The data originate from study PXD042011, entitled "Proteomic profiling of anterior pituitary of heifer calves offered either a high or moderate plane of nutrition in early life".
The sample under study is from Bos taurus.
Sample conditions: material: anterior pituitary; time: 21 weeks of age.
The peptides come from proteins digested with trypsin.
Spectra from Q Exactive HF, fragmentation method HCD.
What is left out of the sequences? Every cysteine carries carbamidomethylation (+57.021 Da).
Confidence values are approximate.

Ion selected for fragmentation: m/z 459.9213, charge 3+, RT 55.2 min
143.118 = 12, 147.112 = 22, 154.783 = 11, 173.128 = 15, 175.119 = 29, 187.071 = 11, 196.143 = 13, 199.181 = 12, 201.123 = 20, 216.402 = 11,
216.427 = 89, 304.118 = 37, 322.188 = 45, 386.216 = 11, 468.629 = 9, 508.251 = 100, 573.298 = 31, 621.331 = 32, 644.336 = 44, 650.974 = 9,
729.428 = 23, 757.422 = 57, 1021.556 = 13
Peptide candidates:
1. SLRTDALIGEFR [firm, 99%]
Modifications: none; Elemental formula: C60H100N18O19; Calculated mass: 1376.7412 Da; Error: +0.6 ppm; Intensity explained: 62%; Cleavages seen: 7 of 11; Protein match: Dysferlin (DYSF, A6QQP7); Residues: 293-304; Measured neutral mass: 1376.742 Da; Residues the ladder does not order: S1-L2, R3-D5, G9-E10
Peak annotations: a2 (173.128) | y1 (175.119) | int DA (187.071) | b2 (201.123) | y2 (322.188) | y4 (508.251) | b5 (573.298) | y5 (621.331) | b6 (644.336) | a7 (729.428) | b7 (757.422)